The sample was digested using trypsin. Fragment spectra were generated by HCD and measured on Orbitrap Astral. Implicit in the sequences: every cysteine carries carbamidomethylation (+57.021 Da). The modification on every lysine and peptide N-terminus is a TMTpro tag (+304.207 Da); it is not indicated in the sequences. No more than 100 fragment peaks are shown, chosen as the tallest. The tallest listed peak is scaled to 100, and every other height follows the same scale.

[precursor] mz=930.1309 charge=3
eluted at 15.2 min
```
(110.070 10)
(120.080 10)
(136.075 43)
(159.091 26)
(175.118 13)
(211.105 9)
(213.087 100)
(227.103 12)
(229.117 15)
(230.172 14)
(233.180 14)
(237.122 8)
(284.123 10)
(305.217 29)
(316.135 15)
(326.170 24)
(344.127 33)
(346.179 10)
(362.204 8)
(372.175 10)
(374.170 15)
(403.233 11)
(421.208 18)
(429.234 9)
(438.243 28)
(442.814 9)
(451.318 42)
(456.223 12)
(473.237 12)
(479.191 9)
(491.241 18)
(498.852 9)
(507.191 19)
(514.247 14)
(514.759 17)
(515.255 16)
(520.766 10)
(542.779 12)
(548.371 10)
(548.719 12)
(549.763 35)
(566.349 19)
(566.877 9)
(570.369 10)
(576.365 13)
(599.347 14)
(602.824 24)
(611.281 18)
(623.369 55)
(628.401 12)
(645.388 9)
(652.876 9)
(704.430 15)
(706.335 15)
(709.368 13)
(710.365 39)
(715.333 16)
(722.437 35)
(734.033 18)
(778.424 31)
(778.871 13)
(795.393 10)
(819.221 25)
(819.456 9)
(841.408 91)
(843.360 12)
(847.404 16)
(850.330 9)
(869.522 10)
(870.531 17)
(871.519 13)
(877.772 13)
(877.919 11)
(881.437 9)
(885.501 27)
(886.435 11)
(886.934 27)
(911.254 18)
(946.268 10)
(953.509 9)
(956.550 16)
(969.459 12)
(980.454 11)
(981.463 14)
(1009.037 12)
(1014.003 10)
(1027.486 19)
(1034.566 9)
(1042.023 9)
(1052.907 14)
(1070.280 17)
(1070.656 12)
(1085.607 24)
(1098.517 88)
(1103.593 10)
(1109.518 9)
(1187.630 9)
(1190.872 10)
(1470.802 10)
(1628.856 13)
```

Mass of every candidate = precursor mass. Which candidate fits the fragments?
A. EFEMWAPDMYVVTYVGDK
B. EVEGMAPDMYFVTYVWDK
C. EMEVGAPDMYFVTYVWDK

It's A: EFEMWAPDMYVVTYVGDK. The b and y ions that match come to 10 for A, 2 for B and 2 for C.

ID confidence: 0.99
Identified fragments:
451.318 y1
566.349 y2
623.369 y3
722.437 y4
885.501 y5
1085.607 y7
710.365 b3
841.408 b4
1027.486 b5
1098.517 b6
704.430 y4-H2O
284.123 APD internal
344.127 PDM internal
362.204 YVV internal
421.208 TYVG internal
507.191 PDMY internal
120.080 immonium F
136.075 immonium Y
159.091 immonium W
Probable co-eluting peptide: VTASDPLDTLGSEGALSPGGVASLLR (3+, m/z 929.84): y1 175.118, b3 576.365, b5 778.424, y9 869.522, y10 956.550, b8 1103.593